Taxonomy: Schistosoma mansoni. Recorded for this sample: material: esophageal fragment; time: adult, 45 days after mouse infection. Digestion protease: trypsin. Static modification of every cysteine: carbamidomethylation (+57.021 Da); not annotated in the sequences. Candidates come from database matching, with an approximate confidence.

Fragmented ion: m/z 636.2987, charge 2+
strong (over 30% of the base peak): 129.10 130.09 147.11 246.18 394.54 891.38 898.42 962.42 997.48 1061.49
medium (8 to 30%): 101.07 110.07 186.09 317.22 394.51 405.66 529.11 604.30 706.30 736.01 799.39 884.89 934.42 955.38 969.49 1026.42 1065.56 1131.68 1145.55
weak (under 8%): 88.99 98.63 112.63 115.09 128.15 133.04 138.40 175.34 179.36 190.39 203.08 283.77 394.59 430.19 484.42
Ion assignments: 101.07 [immonium Q], 129.10 [y1-H2O], 130.09 [y1-NH3], 147.11 [y1], 246.18 [y2], 317.22 [y3], 604.30 [precursor-CH4SO 2+], 706.30 [b6-CH4SO], 891.38 [b8-CH4SO], 955.38 [b8], 962.42 [b9-CH4SO], 1026.42 [b9], 1061.49 [b10-CH4SO]
Rank 1: RMM[Oxidation]M[Oxidation]TSGQAVK, probability 0.35; else RM[Oxidation]MM[Oxidation]TSGQAVK, probability 0.30; else RM[Oxidation]M[Oxidation]MTSGQAVK, probability 0.25
The fragments leave the site open.